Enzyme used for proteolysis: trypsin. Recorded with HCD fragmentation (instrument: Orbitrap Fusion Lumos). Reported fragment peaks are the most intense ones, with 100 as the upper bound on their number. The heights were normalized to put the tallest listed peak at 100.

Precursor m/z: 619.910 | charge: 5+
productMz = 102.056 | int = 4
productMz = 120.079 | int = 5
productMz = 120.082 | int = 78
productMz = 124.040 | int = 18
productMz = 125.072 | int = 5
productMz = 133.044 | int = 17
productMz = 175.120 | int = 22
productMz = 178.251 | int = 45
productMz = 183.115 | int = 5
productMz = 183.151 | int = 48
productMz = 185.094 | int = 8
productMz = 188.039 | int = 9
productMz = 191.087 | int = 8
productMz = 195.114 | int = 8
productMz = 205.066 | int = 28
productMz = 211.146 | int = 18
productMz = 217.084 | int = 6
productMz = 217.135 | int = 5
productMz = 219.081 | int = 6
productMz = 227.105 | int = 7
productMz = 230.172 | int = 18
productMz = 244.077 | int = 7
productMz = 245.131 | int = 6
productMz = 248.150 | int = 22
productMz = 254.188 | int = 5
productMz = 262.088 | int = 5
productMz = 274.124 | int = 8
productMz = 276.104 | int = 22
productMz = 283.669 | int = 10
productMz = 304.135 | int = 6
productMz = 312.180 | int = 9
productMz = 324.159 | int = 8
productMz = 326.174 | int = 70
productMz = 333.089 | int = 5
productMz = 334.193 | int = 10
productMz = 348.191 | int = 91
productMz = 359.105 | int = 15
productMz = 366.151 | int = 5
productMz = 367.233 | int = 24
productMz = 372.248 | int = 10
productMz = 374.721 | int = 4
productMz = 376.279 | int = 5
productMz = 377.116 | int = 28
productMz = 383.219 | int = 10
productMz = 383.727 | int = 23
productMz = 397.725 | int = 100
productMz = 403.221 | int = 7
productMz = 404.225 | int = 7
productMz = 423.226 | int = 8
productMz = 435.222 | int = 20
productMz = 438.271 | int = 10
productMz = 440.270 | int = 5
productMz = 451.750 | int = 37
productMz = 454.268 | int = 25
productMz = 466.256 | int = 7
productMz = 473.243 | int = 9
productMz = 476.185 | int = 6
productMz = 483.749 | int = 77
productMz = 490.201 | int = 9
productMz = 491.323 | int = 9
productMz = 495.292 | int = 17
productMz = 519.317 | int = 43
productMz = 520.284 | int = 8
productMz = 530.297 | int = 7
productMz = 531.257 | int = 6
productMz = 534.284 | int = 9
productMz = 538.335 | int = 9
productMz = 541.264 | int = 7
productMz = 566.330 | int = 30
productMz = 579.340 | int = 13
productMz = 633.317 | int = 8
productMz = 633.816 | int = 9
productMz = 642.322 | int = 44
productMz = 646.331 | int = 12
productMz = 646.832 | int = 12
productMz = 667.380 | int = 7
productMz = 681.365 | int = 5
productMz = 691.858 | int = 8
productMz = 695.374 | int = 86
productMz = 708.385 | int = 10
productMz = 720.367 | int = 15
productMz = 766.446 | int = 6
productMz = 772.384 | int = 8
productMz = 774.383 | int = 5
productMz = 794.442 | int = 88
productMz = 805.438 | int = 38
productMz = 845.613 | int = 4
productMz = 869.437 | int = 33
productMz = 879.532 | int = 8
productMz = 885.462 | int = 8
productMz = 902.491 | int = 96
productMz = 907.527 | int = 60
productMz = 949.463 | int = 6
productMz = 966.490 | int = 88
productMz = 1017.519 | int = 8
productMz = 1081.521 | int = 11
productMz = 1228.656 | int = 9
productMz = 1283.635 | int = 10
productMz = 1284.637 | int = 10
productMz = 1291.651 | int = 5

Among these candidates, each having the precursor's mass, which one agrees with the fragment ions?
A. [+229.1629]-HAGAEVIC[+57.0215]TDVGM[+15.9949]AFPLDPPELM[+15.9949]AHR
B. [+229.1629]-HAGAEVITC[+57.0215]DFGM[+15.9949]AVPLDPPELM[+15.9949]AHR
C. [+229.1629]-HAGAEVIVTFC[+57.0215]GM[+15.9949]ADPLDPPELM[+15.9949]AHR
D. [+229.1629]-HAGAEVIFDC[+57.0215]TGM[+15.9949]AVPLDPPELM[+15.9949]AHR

A

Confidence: 0.99
Explained peaks: 102.056 Imm-E, 120.082 Imm-F, 133.044 Imm-C(cam), 175.120 y1, 183.151 int(PL-CO), 191.087 int(M[+15.9949]A-CO), 195.114 int(PP), 205.066 int(GM[+15.9949]), 211.146 int(PL), 217.084 int(TD), 217.135 int(FP-CO), 219.081 int(M[+15.9949]A), 227.105 int(PE), 230.172 intact tag, 244.077 int(C[+57.0215]T-H2O), 245.131 int(FP), 248.150 b3 2+, 262.088 int(C[+57.0215]T), 274.124 int(IC[+57.0215]), 276.104 int(GM[+15.9949]A), 283.669 b4 2+, 304.135 int(VGM[+15.9949]), 312.180 y2, 324.159 int(PPE), 326.174 int(PLD), 348.191 b5 2+, 359.105 int(C[+57.0215]TD-H2O), 366.151 int(M[+15.9949]AF), 367.233 b1, 377.116 int(C[+57.0215]TD), 383.219 y3, 397.725 b6 2+, 403.221 y7-CH4SO 2+, 423.226 int(PLDP), 435.222 y7 2+, 438.271 b2, 451.750 y8-CH4SO 2+, 454.268 b7 2+, 466.256 y4-CH4SO, 473.243 int(FPLD), 476.185 int(C[+57.0215]TDV), 483.749 y8 2+, 490.201 int(IC[+57.0215]TD), 495.292 b3, 520.284 int(PLDPP), 534.284 b8 2+, 538.335 a4, 541.264 y9 2+, 566.330 b4, 579.340 y5-CH4SO, 633.317 b10-H2O 2+, 633.816 b10-H2O 2+ 13C, 642.322 b10 2+, 646.331 y11 2+, 646.832 y11 2+ 13C, 667.380 a5, 691.858 b11 2+, 695.374 b5, 708.385 y6-CH4SO, 720.367 b12 2+, 766.446 a6, 772.384 y6, 794.442 b6, 805.438 y7-CH4SO, 869.437 y7, 879.532 a7, 902.491 y8-CH4SO, 907.527 b7, 949.463 y8-NH3, 966.490 y8, 1017.519 y9-CH4SO, 1081.521 y9, 1283.635 b10, 1284.637 b10 13C, 1291.651 y11